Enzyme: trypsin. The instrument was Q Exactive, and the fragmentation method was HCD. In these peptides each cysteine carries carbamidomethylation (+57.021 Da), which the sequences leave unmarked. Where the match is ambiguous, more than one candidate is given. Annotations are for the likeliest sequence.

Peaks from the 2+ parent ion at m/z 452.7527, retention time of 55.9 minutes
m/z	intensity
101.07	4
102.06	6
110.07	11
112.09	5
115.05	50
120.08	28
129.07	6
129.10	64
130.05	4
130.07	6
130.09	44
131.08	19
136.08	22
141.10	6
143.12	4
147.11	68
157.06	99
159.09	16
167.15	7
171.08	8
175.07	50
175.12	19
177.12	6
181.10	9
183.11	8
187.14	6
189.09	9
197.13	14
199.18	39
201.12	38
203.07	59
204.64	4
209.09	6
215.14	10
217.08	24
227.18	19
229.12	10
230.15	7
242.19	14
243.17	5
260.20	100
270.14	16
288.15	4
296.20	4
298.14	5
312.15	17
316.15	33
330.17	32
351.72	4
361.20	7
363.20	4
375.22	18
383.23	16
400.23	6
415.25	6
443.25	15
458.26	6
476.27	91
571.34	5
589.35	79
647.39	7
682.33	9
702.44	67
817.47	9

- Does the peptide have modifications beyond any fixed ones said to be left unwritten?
  Modifications to report: none.

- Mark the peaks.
  y1	147.11
y2	260.20
y3	375.22
y4	476.27
y5	589.35
y6	702.44
y6^2	351.72
y7	817.47
b2	203.07
b3	316.15
y1-H2O	129.10
y1-NH3	130.09
y2-H2O	242.19
y2-NH3	243.17
y4-H2O	458.26
y5-H2O	571.34
y7-H2O^2	400.23
b3-H2O	298.14
a2	175.07
a3	288.15
IT-CO internal	187.14
TD-CO internal	189.09
IT-H2O internal	197.13
LI-CO internal	199.18
DL-CO internal	201.12
IT internal	215.14
TD internal	217.08
LI internal	227.18
DL internal	229.12
ITD-H2O internal	312.15
ITD internal	330.17
DLIT internal	443.25

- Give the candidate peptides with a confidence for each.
  SDLITDLK
P(correct): 0.99

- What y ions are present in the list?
  y1, y2, y3, y4, y5, y6 and y7.